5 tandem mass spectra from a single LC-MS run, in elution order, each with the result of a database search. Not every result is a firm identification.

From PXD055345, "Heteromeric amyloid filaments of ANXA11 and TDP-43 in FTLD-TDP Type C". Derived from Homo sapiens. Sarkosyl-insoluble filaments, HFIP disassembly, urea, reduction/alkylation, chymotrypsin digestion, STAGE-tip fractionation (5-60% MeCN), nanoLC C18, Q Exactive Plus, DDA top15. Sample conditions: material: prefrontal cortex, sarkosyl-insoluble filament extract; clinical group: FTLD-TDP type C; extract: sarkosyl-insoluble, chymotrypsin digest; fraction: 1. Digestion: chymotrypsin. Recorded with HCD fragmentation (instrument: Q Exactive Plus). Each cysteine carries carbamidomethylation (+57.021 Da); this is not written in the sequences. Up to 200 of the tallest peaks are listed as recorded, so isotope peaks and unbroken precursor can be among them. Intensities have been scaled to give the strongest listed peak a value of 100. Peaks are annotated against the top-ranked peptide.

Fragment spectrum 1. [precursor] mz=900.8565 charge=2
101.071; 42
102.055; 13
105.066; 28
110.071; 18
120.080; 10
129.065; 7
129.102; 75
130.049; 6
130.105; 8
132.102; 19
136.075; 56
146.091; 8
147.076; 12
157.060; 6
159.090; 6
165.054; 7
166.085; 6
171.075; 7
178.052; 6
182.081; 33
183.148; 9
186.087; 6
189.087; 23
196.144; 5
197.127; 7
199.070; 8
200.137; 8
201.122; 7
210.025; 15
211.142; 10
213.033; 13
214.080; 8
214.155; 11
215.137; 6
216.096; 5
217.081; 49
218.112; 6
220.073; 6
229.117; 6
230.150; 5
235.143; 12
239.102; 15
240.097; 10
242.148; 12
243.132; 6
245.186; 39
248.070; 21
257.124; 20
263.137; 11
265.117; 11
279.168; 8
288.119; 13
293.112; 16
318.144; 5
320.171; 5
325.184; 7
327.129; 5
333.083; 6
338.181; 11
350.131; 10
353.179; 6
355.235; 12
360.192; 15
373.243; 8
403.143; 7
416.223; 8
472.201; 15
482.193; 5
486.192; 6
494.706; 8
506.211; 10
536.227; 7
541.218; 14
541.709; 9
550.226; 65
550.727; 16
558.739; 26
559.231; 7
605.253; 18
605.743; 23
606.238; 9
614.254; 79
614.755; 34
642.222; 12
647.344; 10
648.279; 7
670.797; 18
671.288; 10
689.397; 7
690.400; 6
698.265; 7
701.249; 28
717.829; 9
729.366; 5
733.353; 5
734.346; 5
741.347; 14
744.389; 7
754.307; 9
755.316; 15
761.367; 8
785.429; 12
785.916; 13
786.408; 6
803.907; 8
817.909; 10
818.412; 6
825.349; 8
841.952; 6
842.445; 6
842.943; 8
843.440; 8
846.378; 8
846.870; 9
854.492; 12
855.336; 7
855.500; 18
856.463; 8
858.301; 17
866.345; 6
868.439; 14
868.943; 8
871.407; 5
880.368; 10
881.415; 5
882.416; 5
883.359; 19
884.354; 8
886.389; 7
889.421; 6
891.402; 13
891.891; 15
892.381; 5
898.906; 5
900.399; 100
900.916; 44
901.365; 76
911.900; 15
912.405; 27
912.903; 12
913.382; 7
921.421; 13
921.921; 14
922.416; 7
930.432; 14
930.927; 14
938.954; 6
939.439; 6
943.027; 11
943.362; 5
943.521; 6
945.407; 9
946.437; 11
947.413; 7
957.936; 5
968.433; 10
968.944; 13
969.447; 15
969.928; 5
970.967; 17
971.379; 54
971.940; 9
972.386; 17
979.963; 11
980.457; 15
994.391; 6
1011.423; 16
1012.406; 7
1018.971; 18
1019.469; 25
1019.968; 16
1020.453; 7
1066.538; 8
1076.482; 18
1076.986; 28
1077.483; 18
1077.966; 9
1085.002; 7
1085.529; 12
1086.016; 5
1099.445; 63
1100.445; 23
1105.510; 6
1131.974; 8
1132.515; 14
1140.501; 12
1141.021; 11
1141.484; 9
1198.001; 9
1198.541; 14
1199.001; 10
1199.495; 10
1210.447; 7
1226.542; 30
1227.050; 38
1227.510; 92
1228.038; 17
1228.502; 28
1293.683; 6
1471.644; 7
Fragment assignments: none made
First choice: no peptide assigned

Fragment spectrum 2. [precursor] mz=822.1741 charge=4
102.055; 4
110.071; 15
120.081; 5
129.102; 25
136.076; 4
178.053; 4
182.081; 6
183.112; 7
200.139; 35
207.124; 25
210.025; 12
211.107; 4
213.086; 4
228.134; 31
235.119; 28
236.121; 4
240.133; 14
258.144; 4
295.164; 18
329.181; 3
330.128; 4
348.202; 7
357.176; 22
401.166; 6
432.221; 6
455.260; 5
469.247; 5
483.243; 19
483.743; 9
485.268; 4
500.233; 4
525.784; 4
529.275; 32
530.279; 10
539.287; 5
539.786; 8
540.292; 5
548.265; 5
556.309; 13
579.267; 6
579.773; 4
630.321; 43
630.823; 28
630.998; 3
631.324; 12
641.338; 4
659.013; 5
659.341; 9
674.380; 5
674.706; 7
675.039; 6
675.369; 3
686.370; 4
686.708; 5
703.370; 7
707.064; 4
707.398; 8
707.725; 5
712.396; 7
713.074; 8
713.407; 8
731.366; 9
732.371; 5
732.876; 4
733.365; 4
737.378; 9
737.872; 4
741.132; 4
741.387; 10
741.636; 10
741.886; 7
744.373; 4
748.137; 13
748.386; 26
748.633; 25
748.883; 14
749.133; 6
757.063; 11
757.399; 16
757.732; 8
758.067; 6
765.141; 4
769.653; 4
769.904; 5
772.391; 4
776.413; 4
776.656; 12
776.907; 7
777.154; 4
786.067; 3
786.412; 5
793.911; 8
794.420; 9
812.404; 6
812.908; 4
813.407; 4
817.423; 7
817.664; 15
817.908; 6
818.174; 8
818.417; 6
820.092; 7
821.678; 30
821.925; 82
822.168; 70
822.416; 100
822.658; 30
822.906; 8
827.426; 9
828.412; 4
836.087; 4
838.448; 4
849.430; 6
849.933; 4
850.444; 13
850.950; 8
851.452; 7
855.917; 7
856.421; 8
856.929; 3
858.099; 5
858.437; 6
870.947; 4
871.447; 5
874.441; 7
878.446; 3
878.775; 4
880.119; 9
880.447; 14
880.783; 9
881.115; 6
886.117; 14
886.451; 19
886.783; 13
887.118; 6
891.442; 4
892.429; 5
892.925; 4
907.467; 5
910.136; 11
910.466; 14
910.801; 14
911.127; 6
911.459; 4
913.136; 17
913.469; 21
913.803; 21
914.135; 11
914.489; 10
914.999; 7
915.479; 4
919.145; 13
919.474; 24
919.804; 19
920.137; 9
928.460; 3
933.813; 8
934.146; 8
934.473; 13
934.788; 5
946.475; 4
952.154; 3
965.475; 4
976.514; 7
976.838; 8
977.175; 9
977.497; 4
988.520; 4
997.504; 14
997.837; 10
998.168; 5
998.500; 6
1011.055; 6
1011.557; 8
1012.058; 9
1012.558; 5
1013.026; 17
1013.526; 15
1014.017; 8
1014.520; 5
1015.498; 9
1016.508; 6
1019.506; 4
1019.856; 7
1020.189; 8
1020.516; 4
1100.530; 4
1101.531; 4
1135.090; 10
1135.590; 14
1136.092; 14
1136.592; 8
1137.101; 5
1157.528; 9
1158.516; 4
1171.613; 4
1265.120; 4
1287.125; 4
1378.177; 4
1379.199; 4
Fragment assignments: none made
First choice: none found

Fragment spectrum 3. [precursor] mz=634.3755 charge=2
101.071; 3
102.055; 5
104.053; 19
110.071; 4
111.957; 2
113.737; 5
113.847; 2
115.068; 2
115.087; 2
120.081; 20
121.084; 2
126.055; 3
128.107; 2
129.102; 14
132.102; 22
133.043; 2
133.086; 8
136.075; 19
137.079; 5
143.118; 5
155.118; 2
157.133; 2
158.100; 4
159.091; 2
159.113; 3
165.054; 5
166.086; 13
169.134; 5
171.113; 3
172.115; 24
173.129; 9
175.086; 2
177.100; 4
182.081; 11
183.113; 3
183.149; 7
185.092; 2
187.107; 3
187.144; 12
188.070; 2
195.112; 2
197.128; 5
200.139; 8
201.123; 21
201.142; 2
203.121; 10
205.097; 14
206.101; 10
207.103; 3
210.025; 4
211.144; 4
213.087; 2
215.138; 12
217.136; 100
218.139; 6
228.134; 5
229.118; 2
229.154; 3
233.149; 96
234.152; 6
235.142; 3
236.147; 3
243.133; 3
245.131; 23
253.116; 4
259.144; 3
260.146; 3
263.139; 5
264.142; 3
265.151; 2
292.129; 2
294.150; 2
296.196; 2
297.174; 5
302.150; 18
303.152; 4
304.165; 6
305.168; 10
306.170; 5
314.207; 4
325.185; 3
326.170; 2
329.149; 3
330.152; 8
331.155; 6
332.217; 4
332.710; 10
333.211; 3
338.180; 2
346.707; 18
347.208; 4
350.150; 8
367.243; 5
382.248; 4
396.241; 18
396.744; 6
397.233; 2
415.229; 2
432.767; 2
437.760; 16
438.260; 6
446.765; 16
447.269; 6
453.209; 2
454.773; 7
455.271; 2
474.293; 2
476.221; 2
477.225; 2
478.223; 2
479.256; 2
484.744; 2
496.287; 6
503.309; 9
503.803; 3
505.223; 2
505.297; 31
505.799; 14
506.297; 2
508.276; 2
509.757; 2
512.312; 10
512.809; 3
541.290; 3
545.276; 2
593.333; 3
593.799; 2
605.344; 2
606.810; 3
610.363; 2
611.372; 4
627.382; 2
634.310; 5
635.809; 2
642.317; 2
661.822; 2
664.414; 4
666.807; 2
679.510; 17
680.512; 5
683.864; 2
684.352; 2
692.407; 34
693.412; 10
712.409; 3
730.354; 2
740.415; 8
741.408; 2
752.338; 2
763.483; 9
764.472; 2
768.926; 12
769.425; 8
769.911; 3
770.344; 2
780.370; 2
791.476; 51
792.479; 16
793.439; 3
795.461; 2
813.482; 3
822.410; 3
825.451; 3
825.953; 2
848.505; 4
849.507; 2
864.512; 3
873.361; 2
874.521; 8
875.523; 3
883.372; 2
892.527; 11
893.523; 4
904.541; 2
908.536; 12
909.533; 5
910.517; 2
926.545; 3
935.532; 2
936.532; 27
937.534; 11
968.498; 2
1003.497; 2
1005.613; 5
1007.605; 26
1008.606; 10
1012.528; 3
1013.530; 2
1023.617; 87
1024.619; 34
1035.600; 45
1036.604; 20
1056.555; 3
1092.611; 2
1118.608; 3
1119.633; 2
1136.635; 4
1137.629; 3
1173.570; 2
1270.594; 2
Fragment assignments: 132.102 -> y1 +L; 233.149 -> y2 +T; 332.217 -> y3 +V; 813.482 -> y7; 1023.617 -> y9 +PL; 512.312 -> y9(2+); 245.131 -> b2 +ML; 611.372 -> b5 +PLR; 740.415 -> b6 +E; 936.532 -> b8 +PV; 1035.600 -> b9 +V; 215.138 -> y2-H2O; 314.207 -> y3-H2O; 1005.613 -> y9-H2O; 503.309 -> y9-H2O(2+); 503.803 -> y9-NH3(2+); 217.136 -> a2; 908.536 -> a8; 1007.605 -> a9; 169.134 -> internal-PV-CO; 173.129 -> internal-VT-CO; 183.113 -> internal-VT-H2O; 183.149 -> internal-LP-CO; 197.128 -> internal-PV; 201.123 -> internal-VT; 211.144 -> internal-LP; 296.196 -> internal-PVV; 326.170 -> internal-EPV; 367.243 -> internal-PLR; 496.287 -> internal-PLRE; 692.407 -> internal-PLREPV; 102.055 -> immonium E; 104.053 -> immonium M; 218.139 -> a2 iso1; 234.152 -> y2 iso1; 512.809 -> y9(2+) iso1; 693.412 -> internal-PLREPV iso1; 909.533 -> a8 iso1; 937.534 -> b8 iso1; 1008.606 -> a9 iso1; 1024.619 -> y9 iso1; 1036.604 -> b9 iso1
First choice: MLPLREPVVTL
Conf.: 0.99
Calculated mass: 1266.7370 Da
Precursor mass error: -0.4 ppm
Share of listed intensity explained: 47%

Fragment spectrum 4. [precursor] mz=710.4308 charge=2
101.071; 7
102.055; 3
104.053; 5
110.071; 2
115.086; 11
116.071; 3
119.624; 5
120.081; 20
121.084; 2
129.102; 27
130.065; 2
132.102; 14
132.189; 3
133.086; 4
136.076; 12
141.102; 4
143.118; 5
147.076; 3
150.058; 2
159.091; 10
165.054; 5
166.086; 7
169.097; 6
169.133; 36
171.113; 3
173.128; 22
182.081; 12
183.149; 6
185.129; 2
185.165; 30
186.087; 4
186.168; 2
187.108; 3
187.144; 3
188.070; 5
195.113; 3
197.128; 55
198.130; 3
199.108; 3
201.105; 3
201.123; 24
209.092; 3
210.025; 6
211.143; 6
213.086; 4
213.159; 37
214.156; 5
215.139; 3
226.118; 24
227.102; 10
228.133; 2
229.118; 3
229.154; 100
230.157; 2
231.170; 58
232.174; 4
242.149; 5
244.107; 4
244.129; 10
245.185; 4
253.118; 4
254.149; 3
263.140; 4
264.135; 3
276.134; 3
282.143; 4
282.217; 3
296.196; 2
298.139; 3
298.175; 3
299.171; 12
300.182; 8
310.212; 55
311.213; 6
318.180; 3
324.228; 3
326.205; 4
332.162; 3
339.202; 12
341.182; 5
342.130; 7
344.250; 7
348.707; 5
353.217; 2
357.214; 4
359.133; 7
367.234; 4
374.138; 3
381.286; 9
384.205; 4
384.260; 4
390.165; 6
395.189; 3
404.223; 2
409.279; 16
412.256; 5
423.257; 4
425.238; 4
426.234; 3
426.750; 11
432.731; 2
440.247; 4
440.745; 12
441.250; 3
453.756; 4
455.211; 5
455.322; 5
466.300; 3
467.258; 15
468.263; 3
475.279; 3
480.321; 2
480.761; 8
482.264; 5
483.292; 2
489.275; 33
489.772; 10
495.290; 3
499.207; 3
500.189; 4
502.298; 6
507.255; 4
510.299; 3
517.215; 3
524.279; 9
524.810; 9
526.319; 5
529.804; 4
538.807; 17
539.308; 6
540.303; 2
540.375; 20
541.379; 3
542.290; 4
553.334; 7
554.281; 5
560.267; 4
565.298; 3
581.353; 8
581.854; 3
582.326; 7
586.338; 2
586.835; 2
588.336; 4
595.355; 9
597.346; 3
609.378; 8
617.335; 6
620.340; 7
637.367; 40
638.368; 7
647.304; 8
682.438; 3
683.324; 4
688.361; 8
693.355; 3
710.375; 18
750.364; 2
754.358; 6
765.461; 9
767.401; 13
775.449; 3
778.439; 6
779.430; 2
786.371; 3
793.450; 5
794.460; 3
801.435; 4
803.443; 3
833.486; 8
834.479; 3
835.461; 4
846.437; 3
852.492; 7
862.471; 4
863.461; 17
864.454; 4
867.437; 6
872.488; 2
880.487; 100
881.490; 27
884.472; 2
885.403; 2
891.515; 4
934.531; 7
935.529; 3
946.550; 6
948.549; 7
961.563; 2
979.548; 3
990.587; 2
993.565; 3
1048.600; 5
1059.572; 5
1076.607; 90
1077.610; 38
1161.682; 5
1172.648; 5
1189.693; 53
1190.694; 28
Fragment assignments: 132.102 -> y1 +L; 231.170 -> y2 +V; 344.250 -> y3 +L; 540.375 -> y5 +PV; 244.129 -> b2 +DK; 341.182 -> b3 +P; 582.326 -> b5 +QL; 767.401 -> b7 +QG; 384.205 -> b7(2+); 880.487 -> b8 +I; 440.745 -> b8(2+); 489.275 -> b9(2+) +P; 1076.607 -> b10 +V; 538.807 -> b10(2+); 1189.693 -> b11 +L; 595.355 -> b11(2+); 213.159 -> y2-H2O; 226.118 -> b2-H2O; 227.102 -> b2-NH3; 565.298 -> b5-NH3; 693.355 -> b6-NH3; 862.471 -> b8-H2O; 863.461 -> b8-NH3; 480.761 -> b9-NH3(2+); 1059.572 -> b10-NH3; 529.804 -> b10-H2O(2+); 852.492 -> a8; 299.171 -> internal-LQG; 310.212 -> internal-IPV; 339.202 -> internal-PQL; 367.234 -> internal-GIPV; 409.279 -> internal-PVLV; 412.256 -> internal-LQGI; 467.258 -> internal-PQLQ; 524.279 -> internal-PQLQG; 637.367 -> internal-PQLQGI; 101.071 -> immonium Q; 232.174 -> y2 iso1; 311.213 -> internal-IPV iso1; 441.250 -> b8(2+) iso1; 468.263 -> internal-PQLQ iso1; 489.772 -> b9(2+) iso1; 539.308 -> b10(2+) iso1; 541.379 -> y5 iso1; 638.368 -> internal-PQLQGI iso1; 881.490 -> b8 iso1; 1077.610 -> b10 iso1; 1190.694 -> b11 iso1
First choice: DKPQLQGIPVLVL
Conf.: 0.98
Calculated mass: 1418.8497 Da
Precursor mass error: -1.9 ppm
Share of listed intensity explained: 48%

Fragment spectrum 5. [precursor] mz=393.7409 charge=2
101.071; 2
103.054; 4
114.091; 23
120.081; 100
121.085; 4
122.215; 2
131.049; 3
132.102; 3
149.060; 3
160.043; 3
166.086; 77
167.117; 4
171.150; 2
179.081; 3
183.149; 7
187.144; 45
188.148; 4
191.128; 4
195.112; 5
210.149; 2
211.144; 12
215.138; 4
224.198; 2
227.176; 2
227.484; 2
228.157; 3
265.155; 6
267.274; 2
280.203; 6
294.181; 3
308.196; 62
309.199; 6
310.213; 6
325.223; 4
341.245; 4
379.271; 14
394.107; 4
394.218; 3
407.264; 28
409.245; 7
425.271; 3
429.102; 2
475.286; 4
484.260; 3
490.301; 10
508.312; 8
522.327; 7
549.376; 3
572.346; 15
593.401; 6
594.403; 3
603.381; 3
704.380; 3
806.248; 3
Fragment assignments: 166.086 -> y1 +F; 265.155 -> y2 +V; 475.286 -> y4 +PL; 572.346 -> y5 +P; 215.138 -> b2 +TL; 409.245 -> b4 +PP; 522.327 -> b5 +L; 294.181 -> b3-H2O; 603.381 -> b6-H2O; 187.144 -> a2; 167.117 -> internal-PP-CO; 183.149 -> internal-LP-CO; 195.112 -> internal-PP; 211.144 -> internal-LP; 308.196 -> internal-LPP; 310.213 -> internal-PLV; 407.264 -> internal-PPLV; 120.081 -> immonium F; 121.085 -> immonium F iso1; 188.148 -> a2 iso1; 309.199 -> internal-LPP iso1
First choice: TLPPLVF
Conf.: 0.75